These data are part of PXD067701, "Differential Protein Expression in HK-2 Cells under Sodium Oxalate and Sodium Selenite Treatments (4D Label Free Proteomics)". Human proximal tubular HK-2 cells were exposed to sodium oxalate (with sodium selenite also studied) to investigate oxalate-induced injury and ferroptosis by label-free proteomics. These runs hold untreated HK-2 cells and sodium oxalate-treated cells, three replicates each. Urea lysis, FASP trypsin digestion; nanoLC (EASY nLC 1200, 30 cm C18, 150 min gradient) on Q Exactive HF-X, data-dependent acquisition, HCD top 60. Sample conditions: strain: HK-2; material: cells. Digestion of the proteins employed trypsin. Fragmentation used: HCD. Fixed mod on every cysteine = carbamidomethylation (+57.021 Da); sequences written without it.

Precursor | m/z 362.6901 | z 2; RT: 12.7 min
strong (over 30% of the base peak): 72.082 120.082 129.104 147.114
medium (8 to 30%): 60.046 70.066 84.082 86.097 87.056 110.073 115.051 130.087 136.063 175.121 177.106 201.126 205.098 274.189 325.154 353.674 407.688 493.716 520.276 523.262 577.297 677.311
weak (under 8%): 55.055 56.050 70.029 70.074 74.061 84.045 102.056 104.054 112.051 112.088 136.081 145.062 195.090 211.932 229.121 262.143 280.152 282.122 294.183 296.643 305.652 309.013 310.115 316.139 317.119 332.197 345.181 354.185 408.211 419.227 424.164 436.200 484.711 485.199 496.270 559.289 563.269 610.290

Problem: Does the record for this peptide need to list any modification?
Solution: Negative.

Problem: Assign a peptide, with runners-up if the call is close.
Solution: FGTSGQK (secure, 98%)

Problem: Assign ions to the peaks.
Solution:
147.114	y1
332.197	y3
419.227	y4
520.276	y5
577.297	y6
205.098	b2
129.104	y1-H2O
130.087	y1-NH3
559.289	y6-H2O
280.152	y6-H2O++
177.106	a2
60.046	imm(S)
74.061	imm(T)
84.045	imm(Q-NH3)
84.082	imm(K-NH3)
120.082	imm(F)

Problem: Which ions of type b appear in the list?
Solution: b2.

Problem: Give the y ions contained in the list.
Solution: y1, y3, y4, y5 and y6.

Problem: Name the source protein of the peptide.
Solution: Epidermal growth factor receptor (EGFR, P00533), residues 481 to 487.

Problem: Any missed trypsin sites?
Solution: There are none.